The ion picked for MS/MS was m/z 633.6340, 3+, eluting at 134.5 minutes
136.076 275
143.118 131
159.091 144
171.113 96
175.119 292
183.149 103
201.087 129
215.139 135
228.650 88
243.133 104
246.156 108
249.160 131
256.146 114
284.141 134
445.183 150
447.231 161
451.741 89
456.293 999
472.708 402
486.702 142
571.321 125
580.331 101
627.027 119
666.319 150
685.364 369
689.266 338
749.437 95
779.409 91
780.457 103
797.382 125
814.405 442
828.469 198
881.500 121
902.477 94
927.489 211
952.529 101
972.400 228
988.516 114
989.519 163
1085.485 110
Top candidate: SGYHPM(+15.99)PWIEQDPAVR [fairly confident]
Modified residues: oxidation on M6
Formula: C85H123N23O25S
Calculated mass: 1897.8781 Da
Precursor mass error: +1.1 ppm
Bonds covered: 6 of 15
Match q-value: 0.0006
Precursor neutral mass: 1897.880 Da
Termini: one end was not made by the enzyme
Order taken from the database: S1-H4, P5-M6, P7-W8, Q11-V15
Marked peaks: 175.119 (y1) | 685.364 (y6) | 814.405 (y7) | 927.489 (y8) | 445.183 (b4) | 689.266 (b6) | 972.400 (b8) | 486.702 (b8^2+) | 1085.485 (b9) | 797.382 (y7-17) | 136.076 (immonium Y) | 159.091 (immonium W)

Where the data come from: For digestion, trypsin was used. Instrument: Q Exactive, HCD.